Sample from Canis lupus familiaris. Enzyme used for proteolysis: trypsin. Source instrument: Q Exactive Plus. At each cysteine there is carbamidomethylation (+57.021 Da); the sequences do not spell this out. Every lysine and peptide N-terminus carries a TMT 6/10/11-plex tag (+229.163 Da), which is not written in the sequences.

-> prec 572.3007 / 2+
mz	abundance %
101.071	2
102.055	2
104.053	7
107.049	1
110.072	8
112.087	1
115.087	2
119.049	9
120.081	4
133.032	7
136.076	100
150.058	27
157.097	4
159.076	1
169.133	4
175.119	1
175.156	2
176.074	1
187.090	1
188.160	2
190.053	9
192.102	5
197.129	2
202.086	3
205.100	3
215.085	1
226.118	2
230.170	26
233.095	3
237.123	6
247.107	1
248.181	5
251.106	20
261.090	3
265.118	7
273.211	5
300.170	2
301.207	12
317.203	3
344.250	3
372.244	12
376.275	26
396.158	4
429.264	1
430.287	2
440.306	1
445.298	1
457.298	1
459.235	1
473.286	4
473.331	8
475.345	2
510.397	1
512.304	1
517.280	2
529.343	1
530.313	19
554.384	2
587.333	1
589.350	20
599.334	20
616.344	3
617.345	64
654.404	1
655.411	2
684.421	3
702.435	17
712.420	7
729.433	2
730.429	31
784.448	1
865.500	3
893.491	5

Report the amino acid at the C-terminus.
M = methionine.

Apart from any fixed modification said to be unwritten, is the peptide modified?
None.

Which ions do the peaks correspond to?
150.058	y1
251.106	y2
301.207	b1
372.244	b2
530.313	b4
617.345	b5
730.429	b6
893.491	b7
233.095	y2-H2O
396.158	y3-H2O
512.304	b4-H2O
599.334	b5-H2O
712.420	b6-H2O
273.211	a1
344.250	a2
445.298	a3
589.350	a5
702.435	a6
865.500	a7
159.076	internal TG
237.123	internal YT-CO
247.107	internal YT-H2O
265.118	internal YT
104.053	Imm-M
136.076	Imm-Y
230.170	intact tag

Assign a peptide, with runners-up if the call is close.
AATGSLYTM, almost certain, 99%

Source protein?
Ig-like domain-containing protein (A0A8C0Q611), residues 166 to 174 (not unique: other genes encoding it, 6).